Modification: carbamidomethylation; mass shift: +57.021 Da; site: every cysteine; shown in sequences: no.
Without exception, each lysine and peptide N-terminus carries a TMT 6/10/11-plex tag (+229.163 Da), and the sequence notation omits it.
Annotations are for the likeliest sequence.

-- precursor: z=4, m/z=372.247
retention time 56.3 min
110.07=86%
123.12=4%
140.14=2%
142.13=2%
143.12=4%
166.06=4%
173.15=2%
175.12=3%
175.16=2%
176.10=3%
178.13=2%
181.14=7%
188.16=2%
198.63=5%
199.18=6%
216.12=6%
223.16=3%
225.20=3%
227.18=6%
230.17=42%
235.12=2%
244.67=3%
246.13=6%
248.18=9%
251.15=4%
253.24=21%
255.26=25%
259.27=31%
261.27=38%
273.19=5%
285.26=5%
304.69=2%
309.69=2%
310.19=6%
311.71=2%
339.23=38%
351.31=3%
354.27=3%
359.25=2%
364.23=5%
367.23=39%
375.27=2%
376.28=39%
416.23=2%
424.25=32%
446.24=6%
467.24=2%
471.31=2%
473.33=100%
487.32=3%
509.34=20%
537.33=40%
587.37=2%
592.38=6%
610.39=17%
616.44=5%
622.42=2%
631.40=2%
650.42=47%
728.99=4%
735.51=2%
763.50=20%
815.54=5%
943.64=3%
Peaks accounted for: 376.28 y1 +K, 473.33 y2 +P, 610.39 y3 +H, 367.23 b1 +H, 424.25 b2 +G, 537.33 b3 +L, 650.42 b4 +L, 763.50 b5 +L, 359.25 y1-NH3, 592.38 y3-H2O, 339.23 a1, 509.34 a3, 622.42 a4, 735.51 a5, 199.18 int LL-CO, 223.16 int IH-CO, 227.18 int LL, 235.12 int HP, 251.15 int IH, 364.23 int LIH, 110.07 Imm-H, 230.17 whole tag
Rank 1: HGLLLIHPK [0.99]
Chemical formula: C65[13C]8H122N16[15N]2O14
Theoretical neutral mass: 1484.9597 Da
Matched intensity: 69%
Bonds covered: 8 of 8
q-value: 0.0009
Order taken from the database: none

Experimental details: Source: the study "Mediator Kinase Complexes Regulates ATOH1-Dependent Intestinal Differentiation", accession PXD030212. The sample was prepared from Mus musculus. Recorded for this sample: material: small intestinal organoids. Protease: trypsin. MS used: Orbitrap Exploris 480.